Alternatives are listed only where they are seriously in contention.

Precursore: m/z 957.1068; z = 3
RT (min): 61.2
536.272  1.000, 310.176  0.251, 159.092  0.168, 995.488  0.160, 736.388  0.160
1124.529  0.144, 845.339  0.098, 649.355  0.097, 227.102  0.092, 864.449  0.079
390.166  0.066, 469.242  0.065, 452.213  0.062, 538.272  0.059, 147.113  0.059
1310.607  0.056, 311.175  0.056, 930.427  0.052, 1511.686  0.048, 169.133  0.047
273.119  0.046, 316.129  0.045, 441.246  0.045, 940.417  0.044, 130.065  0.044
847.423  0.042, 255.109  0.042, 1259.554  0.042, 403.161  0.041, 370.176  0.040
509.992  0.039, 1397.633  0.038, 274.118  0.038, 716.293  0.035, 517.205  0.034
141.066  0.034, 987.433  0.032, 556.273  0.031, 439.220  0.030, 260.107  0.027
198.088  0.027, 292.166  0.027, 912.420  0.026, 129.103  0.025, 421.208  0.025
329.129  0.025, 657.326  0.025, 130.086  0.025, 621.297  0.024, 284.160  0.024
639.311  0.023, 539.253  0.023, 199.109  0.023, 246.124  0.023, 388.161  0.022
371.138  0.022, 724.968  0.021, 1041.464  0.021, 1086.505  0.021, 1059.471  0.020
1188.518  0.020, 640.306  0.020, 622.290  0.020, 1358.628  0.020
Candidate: GTNPVSTSWEEAVNSWEMQSLPEYK [99%]
Mods: none; Molecular formula: C126H185N31O44S; Calculated monoisotopic mass: 2868.2912 Da; Error: +2.6 ppm; Bonds covered: 21 of 24; From protein: Insulin-like peptide INSL6 (INSL6, Q9Y581); Protein positions: 93-117
Ions assigned: 147.11 = y(1); 310.18 = y(2); 439.22 = y(3); 536.27 = y(4); 649.36 = y(5); 736.39 = y(6); 864.45 = y(7); 995.49 = y(8); 1124.53 = y(9); 1310.61 = y(10); 1397.63 = y(11); 1511.69 = y(12); 273.12 = b(3); 370.18 = b(4); 469.24 = b(5); 556.27 = b(6); 657.33 = b(7); 930.43 = b(9); 1059.47 = b(10); 1188.52 = b(11); 1259.55 = b(12); 1358.63 = b(13); 129.10 = y(1)-H2O; 130.09 = y(1)-NH3; 292.17 = y(2)-H2O; 421.21 = y(3)-H2O; 847.42 = y(7)-NH3; 141.07 = b(2)-H2O; 255.11 = b(3)-H2O; 452.21 = b(5)-NH3; 639.31 = b(7)-H2O; 912.42 = b(9)-H2O; 1041.46 = b(10)-H2O; 441.25 = a(5); 199.11 = internal PE-CO; 227.10 = internal PE; 246.12 = internal SW-CO; 260.11 = internal MQ; 274.12 = internal SW; 284.16 = internal PVS; 316.13 = internal WE; 388.16 = internal NSW; 390.17 = internal PEY; 403.16 = internal SWE; 517.21 = internal NSWE; 159.09 = imm W

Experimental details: The sample under study is from Homo sapiens. Proteins were subjected to digestion with trypsin. The method of fragmentation was HCD.